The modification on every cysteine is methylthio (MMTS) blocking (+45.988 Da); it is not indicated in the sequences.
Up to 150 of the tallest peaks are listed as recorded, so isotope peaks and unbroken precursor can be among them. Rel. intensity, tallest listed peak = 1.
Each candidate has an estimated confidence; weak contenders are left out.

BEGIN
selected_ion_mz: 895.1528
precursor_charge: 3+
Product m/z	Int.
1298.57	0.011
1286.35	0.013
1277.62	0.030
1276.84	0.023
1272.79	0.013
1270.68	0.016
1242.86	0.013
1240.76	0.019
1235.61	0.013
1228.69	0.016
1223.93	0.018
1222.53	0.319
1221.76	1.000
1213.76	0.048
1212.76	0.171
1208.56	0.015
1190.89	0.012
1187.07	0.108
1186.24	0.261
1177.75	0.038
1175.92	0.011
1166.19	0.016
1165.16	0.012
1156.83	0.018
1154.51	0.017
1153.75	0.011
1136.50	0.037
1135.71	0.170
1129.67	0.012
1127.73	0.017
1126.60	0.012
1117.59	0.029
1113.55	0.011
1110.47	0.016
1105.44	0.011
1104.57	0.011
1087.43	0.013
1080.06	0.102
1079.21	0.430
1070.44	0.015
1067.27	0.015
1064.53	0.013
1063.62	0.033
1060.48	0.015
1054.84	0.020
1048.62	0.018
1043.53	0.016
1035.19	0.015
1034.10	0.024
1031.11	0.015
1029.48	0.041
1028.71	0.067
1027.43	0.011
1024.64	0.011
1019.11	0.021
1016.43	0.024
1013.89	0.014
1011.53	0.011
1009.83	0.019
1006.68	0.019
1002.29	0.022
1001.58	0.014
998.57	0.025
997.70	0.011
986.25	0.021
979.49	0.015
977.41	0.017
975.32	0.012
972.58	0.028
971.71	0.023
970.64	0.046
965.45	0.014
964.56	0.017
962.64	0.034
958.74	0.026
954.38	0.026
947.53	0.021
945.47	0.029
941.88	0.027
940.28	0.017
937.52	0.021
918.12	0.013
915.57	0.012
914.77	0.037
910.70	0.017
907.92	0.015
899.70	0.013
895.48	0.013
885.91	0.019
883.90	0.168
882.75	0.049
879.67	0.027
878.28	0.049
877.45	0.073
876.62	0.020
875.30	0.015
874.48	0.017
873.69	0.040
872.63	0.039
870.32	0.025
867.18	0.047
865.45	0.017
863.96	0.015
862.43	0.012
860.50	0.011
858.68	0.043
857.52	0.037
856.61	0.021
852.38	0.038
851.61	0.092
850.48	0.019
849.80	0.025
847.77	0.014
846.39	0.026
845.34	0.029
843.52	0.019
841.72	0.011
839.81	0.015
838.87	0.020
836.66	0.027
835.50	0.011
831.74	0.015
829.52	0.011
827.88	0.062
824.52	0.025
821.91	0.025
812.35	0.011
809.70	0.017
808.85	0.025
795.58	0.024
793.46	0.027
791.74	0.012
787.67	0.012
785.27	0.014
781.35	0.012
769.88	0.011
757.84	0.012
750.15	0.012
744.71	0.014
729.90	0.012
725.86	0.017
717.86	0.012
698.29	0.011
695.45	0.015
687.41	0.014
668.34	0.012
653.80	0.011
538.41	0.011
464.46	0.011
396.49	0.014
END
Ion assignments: {"793.46": "y14++", "851.61": "y23-H2O+++", "856.61": "b8", "970.64": "b18++", "1028.71": "y18++", "1079.21": "y19++", "1135.71": "y20++", "1186.24": "y21++", "1212.76": "y22-H2O++", "1221.76": "y22++"}
Possible peptides:
- LQATITDLELSLDVANKNNLELQK [0.99]
Modified residues: none; Formula: C116H199N31O41; Monoisotopic mass: 2682.4440 Da; Precursor error: -2.8 ppm; Share of listed intensity explained: 40%; Source protein: Myosin tail domain-containing protein (BEMITA_LOCUS10627, A0A9P0ADE7); Taxon: Bemisia tabaci; Neutral mass: 2682.437 Da; Order not shown by the fragments: L1-Q2, D7-L8, E9-L10, S11-N18, N19-K24

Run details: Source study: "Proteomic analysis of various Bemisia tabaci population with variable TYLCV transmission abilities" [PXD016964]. Sample species: Bemisia tabaci. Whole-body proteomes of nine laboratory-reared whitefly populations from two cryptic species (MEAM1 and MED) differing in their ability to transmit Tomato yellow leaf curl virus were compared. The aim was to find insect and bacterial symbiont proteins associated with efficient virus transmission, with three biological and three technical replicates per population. Sample conditions: material: whole adult insects; medium: cotton seedlings. Proteolysis was carried out with trypsin. The data come from LTQ Orbitrap Velos. Fragments were measured at unit resolution, so match them within 0.5 m/z.